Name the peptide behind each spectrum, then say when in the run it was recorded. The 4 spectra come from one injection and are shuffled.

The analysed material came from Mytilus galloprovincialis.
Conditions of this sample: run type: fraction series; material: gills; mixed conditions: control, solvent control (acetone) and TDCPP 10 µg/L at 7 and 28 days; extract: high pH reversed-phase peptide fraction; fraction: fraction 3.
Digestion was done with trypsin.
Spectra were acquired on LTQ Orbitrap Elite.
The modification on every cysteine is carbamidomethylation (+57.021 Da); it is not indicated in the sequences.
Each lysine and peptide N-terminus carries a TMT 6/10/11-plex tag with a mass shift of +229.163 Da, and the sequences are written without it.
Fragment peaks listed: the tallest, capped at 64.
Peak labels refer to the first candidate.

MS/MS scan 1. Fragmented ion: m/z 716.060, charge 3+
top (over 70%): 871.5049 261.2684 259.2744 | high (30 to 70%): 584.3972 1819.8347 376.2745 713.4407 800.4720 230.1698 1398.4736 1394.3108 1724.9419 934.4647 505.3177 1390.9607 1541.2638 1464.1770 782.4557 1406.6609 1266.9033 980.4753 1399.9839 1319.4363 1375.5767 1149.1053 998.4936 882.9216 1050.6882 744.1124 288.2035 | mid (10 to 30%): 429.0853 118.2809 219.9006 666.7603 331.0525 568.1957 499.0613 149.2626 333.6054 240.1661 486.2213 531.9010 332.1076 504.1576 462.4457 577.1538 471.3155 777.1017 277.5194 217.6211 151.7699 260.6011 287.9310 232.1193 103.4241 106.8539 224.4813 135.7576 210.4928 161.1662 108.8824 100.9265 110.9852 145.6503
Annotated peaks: 230.17 [whole tag]; 376.27 [y1]; 471.32 [b2]; 505.32 [y2]; 584.40 [b3]; 713.44 [b4]; 782.46 [b5-H2O]; 800.47 [b5]; 871.50 [b6]; 934.46 [y6]
Ranking:
1. QLLESAIEVDNAEEK (confidence 0.99)
RT: 149.4 min

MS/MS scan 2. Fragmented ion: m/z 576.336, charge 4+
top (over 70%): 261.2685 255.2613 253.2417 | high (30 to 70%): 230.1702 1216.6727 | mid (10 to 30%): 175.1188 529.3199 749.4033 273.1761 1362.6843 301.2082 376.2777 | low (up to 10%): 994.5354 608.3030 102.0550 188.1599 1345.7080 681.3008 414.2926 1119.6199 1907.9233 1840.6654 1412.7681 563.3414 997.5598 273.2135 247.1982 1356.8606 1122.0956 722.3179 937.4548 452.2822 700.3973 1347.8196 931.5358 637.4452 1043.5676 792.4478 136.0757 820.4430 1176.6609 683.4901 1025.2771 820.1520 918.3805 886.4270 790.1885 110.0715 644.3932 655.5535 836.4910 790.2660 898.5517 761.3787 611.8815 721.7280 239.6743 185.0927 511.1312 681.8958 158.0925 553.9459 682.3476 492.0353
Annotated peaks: 102.06 [imm E]; 158.09 [y1-NH3]; 175.12 [y1]; 230.17 [whole tag]; 273.21 [a1]; 301.21 [b1]; 414.29 [b2]; 452.28 [y5^2]; 529.32 [b3]; 644.39 [y3-NH3]; 700.40 [b9^2]; 1119.62 [y7]; 1216.67 [y8]; 1345.71 [y9]
Ranking:
1. AIDKAEPSEELKER (confidence 0.99)
RT: 83.3 min

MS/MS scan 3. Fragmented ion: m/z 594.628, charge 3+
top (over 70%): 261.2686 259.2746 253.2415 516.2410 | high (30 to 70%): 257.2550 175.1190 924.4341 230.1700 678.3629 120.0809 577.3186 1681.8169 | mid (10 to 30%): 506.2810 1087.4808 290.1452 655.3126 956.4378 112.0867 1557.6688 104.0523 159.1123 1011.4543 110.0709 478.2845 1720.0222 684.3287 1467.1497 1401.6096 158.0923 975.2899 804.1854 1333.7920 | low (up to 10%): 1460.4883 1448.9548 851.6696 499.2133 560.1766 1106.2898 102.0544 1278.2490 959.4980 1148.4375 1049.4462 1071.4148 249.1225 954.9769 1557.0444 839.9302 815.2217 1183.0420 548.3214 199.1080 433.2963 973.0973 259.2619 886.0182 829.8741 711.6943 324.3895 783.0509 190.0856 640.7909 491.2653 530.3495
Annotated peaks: 102.05 [imm E]; 104.05 [imm M]; 112.09 [imm R-NH3]; 120.08 [imm F]; 158.09 [y1-NH3]; 175.12 [y1]; 230.17 [whole tag]; 290.15 [y2]; 478.28 [a2]; 499.21 [y4-NH3]; 506.28 [b2]; 516.24 [y4]; 577.32 [b3]; 655.31 [y5-NH3]; 678.36 [b4]; 924.43 [b6]; 956.44 [y8-NH3]; 1087.48 [y9-NH3]
Ranking:
1. FEATMDSVRPEDR (confidence 0.99)
RT: 98.2 min

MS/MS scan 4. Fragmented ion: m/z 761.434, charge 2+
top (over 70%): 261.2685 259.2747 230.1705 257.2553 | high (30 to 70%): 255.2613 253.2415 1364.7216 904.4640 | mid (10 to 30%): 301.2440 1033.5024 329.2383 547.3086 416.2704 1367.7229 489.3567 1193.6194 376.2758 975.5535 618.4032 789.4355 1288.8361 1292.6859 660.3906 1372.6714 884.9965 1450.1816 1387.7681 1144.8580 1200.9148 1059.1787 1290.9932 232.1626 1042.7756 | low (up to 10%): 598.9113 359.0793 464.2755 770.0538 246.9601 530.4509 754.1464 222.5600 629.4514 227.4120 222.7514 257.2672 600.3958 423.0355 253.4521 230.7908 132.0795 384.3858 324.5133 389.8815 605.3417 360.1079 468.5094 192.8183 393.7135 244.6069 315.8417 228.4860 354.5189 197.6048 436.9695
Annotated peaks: 230.17 [whole tag]; 301.24 [a1]; 329.24 [b1]; 376.28 [y1]; 416.27 [b2]; 489.36 [y2]; 547.31 [b3]; 600.40 [y3-H2O]; 618.40 [y3]; 660.39 [b4]; 789.44 [b5]; 904.46 [b6]; 975.55 [y6]; 1033.50 [b7]; 1193.62 [y8]
Ranking:
1. VSMLEDEIK (confidence 0.99)
RT: 140.1 min